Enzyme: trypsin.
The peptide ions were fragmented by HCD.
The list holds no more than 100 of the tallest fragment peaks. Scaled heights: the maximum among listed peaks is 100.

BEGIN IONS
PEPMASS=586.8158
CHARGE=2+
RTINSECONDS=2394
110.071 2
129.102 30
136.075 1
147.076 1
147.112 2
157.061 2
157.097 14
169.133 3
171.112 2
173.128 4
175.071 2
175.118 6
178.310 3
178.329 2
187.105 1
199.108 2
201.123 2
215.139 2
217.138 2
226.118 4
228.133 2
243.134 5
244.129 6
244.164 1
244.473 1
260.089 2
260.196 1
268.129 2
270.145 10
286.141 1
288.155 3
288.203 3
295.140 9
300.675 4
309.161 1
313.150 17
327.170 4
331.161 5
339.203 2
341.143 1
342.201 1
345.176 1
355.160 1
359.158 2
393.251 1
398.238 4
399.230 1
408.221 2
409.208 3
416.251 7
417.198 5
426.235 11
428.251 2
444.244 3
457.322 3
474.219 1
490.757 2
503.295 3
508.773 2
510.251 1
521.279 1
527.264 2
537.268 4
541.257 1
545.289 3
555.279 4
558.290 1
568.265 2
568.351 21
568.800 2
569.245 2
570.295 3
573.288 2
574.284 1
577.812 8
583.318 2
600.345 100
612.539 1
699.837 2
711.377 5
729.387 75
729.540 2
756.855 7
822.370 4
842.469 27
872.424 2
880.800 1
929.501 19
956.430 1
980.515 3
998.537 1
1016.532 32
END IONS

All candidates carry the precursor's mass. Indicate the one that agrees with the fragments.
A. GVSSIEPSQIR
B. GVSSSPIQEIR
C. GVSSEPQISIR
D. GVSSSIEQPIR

Pick A, GVSSIEPSQIR.

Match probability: 0.99
Assignments:
  129.102 a2
  147.076 int(SS-CO)
  157.061 int(SS-H2O)
  157.097 b2
  173.128 int(SI-CO)
  175.071 int(SS)
  175.118 y1
  201.123 int(SI)
  215.139 int(IE-CO)
  226.118 b3-H2O
  243.134 int(IE)
  244.129 b3
  270.145 int(SSI-H2O)
  288.155 int(SSI)
  288.203 y2
  300.675 y5^2
  313.150 b4-H2O
  331.161 b4
  399.230 y3-NH3
  416.251 a5
  417.198 int(SSIE)
  426.235 b5-H2O
  444.244 b5
  503.295 y4
  508.773 y9^2
  545.289 a6
  555.279 b6-H2O
  573.288 b6
  577.812 p-H2O^2
  583.318 y5-NH3
  600.345 y5
  711.377 y6-H2O
  729.387 y6
  842.469 y7
  929.501 y8
  980.515 b10-H2O
  998.537 y9-H2O
  1016.532 y9